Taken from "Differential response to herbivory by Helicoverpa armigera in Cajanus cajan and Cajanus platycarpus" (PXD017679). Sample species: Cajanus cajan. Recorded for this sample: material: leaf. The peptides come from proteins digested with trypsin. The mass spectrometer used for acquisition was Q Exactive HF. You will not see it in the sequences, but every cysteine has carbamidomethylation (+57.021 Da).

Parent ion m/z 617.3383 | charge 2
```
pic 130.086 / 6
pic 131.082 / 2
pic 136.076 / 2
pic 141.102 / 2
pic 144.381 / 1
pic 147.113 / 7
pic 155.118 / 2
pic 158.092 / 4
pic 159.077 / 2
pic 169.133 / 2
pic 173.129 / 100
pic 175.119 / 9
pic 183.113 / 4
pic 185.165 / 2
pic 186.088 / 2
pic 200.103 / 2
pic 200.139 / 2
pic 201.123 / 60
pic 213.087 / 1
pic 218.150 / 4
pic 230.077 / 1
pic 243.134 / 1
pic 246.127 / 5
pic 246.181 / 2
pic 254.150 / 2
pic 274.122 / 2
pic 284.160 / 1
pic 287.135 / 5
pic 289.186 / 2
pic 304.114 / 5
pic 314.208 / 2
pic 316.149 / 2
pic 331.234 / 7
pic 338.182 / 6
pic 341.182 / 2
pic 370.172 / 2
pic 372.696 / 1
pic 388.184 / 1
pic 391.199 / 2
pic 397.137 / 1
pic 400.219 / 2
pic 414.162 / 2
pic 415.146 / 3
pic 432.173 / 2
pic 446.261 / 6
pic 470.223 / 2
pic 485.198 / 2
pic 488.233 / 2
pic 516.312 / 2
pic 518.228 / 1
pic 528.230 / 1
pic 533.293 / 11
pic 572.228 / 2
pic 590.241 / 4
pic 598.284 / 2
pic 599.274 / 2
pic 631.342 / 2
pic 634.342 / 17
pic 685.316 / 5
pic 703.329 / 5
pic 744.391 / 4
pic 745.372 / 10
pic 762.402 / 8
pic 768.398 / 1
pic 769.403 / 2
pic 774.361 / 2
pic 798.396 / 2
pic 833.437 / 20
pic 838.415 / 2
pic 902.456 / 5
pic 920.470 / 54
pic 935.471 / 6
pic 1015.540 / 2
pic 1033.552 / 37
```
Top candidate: TVISAQTSDLAK 0.99
Modifications: none
Elemental formula: C52H92N14O20
Calculated monoisotopic mass: 1232.6612 Da
Precursor error: +0.7 ppm
Cleavages seen: 10 of 11
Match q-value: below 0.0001
Source protein: Alpha-galactosidase (KK1_019953, A0A151U8X5)
Location: 584-595
Species: Cajanus cajan
Stretches of unproven order: T1-V2
Peaks accounted for:
mz,ion
130.09,y1-NH3
131.08,internal-SA-CO
147.11,y1
159.08,internal-SA
173.13,a2
183.11,b2-H2O
200.10,internal-AQ
200.14,y2-H2O
201.12,b2
218.15,y2
287.14,internal-SAQ
304.11,internal-TSD
314.21,b3
316.15,internal-SDL
331.23,y3
372.70,y7-H2O^2+
388.18,internal-SAQT
400.22,internal-ISAQ
432.17,internal-QTSD
446.26,y4
533.29,y5
634.34,y6
744.39,y7-H2O
745.37,y7-NH3
762.40,y7
833.44,y8
902.46,y9-H2O
920.47,y9
1015.54,y10-H2O
1033.55,y10